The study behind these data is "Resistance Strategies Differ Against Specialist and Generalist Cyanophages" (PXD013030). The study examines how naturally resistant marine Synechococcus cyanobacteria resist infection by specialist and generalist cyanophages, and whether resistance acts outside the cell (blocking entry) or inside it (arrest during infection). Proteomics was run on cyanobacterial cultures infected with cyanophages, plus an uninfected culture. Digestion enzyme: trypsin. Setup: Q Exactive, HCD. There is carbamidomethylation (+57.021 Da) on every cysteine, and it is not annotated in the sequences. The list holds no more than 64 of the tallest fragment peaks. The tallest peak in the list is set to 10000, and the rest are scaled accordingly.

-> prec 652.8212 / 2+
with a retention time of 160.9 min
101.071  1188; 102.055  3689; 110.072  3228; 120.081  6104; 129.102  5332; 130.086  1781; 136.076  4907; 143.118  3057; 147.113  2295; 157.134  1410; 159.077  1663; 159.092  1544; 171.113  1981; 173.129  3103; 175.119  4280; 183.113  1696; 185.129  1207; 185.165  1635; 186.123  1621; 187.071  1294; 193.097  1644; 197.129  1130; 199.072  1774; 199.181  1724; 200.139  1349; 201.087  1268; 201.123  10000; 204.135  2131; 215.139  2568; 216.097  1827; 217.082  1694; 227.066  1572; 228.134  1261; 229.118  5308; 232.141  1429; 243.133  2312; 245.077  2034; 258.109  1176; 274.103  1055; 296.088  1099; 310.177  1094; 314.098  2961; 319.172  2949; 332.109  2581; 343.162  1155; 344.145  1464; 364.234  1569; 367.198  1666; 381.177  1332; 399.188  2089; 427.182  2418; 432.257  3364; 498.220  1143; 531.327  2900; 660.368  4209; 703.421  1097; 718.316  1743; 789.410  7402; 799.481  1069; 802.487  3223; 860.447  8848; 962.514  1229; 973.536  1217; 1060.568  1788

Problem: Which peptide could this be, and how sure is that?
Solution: EDSLAEEVLSGR
Posterior probability: 99%

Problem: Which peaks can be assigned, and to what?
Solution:
* 175.119 = y1
* 232.141 = y2
* 319.172 = y3
* 432.257 = y4
* 531.327 = y5
* 660.368 = y6
* 789.410 = y7
* 860.447 = y8
* 973.536 = y9
* 1060.568 = y10
* 245.077 = b2
* 332.109 = b3
* 227.066 = b2-H2O
* 314.098 = b3-H2O
* 427.182 = b4-H2O
* 498.220 = b5-H2O
* 102.055 = a1
* 217.082 = a2